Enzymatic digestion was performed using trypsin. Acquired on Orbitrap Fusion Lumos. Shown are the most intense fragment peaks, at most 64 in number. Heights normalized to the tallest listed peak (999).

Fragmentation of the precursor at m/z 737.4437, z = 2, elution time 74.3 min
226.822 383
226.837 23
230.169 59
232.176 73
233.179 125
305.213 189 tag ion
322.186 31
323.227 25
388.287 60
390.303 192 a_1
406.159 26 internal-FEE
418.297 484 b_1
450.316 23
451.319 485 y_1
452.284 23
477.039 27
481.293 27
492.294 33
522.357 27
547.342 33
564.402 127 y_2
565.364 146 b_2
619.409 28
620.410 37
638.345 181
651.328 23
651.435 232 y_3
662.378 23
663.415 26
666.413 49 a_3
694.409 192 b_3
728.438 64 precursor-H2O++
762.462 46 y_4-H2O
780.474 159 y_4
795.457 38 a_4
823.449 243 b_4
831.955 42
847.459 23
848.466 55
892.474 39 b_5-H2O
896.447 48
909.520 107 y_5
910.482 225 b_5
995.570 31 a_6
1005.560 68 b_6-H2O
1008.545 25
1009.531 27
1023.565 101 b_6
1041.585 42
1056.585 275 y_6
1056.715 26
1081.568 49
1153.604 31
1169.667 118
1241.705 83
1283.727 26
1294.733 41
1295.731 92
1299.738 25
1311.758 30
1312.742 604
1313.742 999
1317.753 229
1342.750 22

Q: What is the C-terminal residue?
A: It is lysine (K).

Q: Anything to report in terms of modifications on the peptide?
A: Yes. On the peptide: a TMTpro tag on the N-terminus and a TMTpro tag on K7.

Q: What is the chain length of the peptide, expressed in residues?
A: 7 residues.

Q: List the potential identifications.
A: [TMTpro]-LFEESLK[TMTpro] (high, 99%)

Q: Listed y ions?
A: y1, y2, y3, y4, y5 and y6.

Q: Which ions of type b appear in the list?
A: b1, b2, b3, b4, b5 and b6.

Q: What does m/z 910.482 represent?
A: At m/z 910.482: b_5, corresponding to the first 5 residues (LFEES), charge 1+.

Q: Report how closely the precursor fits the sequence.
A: Error -0.5 ppm vs. calculated m/z 737.4441.